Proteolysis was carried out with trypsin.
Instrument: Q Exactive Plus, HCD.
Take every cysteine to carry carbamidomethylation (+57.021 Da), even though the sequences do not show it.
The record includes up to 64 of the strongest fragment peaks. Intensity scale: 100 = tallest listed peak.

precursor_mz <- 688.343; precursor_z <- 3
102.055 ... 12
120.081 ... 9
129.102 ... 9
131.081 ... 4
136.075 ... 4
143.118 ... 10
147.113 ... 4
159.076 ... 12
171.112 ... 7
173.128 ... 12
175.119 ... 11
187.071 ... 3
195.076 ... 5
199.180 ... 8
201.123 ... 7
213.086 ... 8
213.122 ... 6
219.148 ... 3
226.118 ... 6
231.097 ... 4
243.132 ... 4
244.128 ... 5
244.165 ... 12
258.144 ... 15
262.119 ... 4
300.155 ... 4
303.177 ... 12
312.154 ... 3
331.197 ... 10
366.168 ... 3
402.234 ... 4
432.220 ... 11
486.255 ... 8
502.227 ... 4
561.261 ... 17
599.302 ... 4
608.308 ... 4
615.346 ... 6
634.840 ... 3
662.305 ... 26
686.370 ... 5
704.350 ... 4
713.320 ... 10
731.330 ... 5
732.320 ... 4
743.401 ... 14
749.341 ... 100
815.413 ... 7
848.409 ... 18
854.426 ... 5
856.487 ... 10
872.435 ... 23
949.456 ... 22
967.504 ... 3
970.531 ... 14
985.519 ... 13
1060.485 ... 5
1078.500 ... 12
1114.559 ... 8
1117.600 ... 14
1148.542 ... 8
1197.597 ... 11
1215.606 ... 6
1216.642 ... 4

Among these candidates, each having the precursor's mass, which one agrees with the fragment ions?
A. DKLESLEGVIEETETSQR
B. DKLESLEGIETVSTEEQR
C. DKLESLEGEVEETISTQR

DKLESLEGIETVSTEEQR, labeled B. The b and y ion matches total 7 for A, 18 for B and 7 for C.

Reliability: 0.98
Peak annotations:
y6	749.341
y5	662.305
b8	872.435
y8	949.456
y7	848.409
y4	561.261
b9	985.519
y2	303.177
Imm-E	102.055
internal SL-CO	173.128
y9	1078.500
internal EG-CO	159.076
y3	432.220
b11-H2O	1197.597
y1	175.119
internal GI-CO	143.118
internal ET-H2O	213.086
b4	486.255
b10	1114.559
b7	815.413
internal SL	201.123
internal GI	171.112
b11	1215.606
b2-H2O	226.118
b6	686.370
b2	244.128
y9-H2O	1060.485
b8-H2O	854.426
y6-H2O	731.330
internal LEG	300.155
internal LE	243.132
internal ET	231.097
b11-H2O++	599.302
b11++	608.308
y6-NH3	732.320
b9-H2O	967.504
internal EG	187.071
y6-H2O++	366.168